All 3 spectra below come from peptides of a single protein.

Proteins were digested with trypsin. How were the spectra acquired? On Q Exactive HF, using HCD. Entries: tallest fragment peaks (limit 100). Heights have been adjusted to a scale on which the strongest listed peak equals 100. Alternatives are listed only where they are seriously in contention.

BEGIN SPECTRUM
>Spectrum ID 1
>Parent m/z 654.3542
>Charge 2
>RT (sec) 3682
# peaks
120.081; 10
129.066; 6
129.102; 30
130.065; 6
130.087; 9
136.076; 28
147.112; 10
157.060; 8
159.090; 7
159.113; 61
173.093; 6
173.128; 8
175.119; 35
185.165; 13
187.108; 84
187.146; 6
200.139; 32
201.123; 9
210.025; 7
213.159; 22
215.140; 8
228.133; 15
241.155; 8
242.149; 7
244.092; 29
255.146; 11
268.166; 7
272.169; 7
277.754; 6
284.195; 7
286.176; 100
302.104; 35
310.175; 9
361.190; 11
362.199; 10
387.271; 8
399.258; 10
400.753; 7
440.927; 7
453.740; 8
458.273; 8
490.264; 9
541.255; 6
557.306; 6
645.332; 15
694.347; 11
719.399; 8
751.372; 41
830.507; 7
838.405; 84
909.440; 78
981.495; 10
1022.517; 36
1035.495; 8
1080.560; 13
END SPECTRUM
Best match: SVVLASGGFGANTK (prob. 0.99)
Identified fragments: y1 +K at 147.112, y3 +NT at 362.199, y5 +GA at 490.264, y7 +GF at 694.347, y8 +G at 751.372, y9 +S at 838.405, y10 +A at 909.440, y11 +L at 1022.517, b2 +SV at 187.108, b3 +V at 286.176, b4 +L at 399.258, y1-H2O at 129.102, y1-NH3 at 130.087, b3-H2O at 268.166, a2 at 159.113, internal-GA at 129.066, internal-VL-CO at 185.165, internal-VL at 213.159, internal-VLA at 284.195, immonium F at 120.081

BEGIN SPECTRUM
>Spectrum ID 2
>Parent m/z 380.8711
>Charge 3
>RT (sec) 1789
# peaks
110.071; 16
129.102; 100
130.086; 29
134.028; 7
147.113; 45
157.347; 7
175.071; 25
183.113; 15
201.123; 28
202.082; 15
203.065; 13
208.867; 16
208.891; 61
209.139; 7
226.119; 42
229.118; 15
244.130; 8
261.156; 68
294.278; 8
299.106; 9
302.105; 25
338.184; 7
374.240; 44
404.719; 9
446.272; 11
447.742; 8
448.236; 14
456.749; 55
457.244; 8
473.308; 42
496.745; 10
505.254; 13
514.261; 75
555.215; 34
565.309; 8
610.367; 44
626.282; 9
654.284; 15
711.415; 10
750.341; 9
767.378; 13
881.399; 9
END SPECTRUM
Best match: IDSNTHVLNK (prob. 0.99)
Identified fragments: y1 +K at 147.113, y2 +N at 261.156, y3 +L at 374.240, y4 +V at 473.308, y5 +H at 610.367, y6 +T at 711.415, y8++ +SN at 456.749, y9++ +D at 514.261, b2 +ID at 229.118, y1-H2O at 129.102, y1-NH3 at 130.086, y2-NH3 at 244.130, y7-NH3++ at 404.719, y8-H2O++ at 447.742, y8-NH3++ at 448.236, y9-H2O++ at 505.254, b7-NH3 at 750.341, a2 at 201.123, internal-DS-CO at 175.071, internal-SN at 202.082, internal-DS at 203.065, internal-THV at 338.184, immonium H at 110.071

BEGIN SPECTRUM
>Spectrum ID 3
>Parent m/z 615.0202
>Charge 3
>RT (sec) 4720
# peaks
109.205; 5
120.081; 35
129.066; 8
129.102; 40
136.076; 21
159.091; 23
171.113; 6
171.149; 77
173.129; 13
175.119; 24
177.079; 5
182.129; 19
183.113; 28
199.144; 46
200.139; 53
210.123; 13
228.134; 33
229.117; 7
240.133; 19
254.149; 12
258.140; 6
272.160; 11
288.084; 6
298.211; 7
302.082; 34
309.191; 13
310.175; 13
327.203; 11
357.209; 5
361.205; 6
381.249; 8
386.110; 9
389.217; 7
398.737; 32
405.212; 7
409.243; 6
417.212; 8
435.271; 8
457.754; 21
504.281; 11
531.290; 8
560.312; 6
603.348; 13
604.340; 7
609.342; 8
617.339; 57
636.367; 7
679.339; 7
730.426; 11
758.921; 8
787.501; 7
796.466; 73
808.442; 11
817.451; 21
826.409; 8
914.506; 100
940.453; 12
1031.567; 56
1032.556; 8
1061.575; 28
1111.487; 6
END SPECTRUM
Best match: QVVVVEKFPSIGGNTIR (prob. 0.99)
Identified fragments: y1 +R at 175.119, y5 at 560.312, y6 +G at 617.339, y7 +I at 730.426, y8 +S at 817.451, y9 +P at 914.506, y9++ at 457.754, y10 +F at 1061.575, y10++ at 531.290, y14++ at 758.921, b2 +QV at 228.134, b3 +V at 327.203, b2-H2O at 210.123, b3-H2O at 309.191, b3-NH3 at 310.175, b4-NH3 at 409.243, b6-H2O at 636.367, a2 at 200.139, prec-NH3+++ at 609.342, internal-IG at 171.113, internal-VV-CO at 171.149, internal-VV at 199.144, internal-VE at 229.117, internal-VVV at 298.211, internal-EKF at 405.212, internal-VEKF at 504.281, immonium F at 120.081
Probably co-isolated: EC[Carbamidomethyl]NFDEFIR (2+), giving y3 at 435.271, y5 at 679.339, y6 at 826.409, y7 at 940.453

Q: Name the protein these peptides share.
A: Urocanate reductase (BSQ49_01200, A0A3Q8CL48, Liquorilactobacillus hordei).

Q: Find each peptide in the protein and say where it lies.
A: QVVVVEKFPSIGGNTIR (325-341), SVVLASGGFGANTK (534-547), IDSNTHVLNK (747-756).

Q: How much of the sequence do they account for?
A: In residues: 41 of 806, or 5%.